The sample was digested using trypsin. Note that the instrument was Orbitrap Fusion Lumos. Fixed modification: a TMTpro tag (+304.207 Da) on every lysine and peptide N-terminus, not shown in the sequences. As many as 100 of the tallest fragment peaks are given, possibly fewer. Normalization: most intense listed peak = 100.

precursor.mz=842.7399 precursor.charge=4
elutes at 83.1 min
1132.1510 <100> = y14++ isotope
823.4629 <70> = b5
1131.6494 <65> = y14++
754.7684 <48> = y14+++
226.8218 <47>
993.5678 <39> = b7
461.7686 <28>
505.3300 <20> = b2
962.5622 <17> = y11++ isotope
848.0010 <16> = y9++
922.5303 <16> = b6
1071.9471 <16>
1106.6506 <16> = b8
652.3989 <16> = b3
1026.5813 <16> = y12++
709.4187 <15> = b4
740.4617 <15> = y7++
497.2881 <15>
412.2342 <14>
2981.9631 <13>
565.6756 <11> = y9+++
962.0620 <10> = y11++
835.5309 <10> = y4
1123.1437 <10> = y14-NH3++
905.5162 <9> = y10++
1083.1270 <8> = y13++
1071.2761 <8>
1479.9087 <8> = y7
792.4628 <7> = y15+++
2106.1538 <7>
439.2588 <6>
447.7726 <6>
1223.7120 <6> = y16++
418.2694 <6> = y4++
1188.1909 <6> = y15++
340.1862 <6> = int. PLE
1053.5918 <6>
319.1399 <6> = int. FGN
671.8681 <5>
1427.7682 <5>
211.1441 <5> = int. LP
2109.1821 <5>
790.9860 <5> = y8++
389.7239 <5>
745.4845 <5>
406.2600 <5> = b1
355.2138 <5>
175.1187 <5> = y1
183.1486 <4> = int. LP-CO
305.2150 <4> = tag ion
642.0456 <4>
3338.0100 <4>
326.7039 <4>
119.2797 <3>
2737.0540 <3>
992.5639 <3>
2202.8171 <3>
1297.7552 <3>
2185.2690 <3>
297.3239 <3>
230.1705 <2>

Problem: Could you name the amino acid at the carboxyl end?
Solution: Arginine, R.

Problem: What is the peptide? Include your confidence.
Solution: TVFGNVALPLELDNTPKDEVKR
How sure: confident, 99%

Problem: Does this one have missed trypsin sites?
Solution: After K17 and K21; 2 in total.

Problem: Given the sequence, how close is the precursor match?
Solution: The theoretical value, m/z 842.7406, yields a relative error of -0.8 ppm.

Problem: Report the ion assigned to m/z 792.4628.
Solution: The ion y15+++ accounts for m/z 792.4628: the last 15 residues (LPLELDNTPKDEVKR), charge 3+.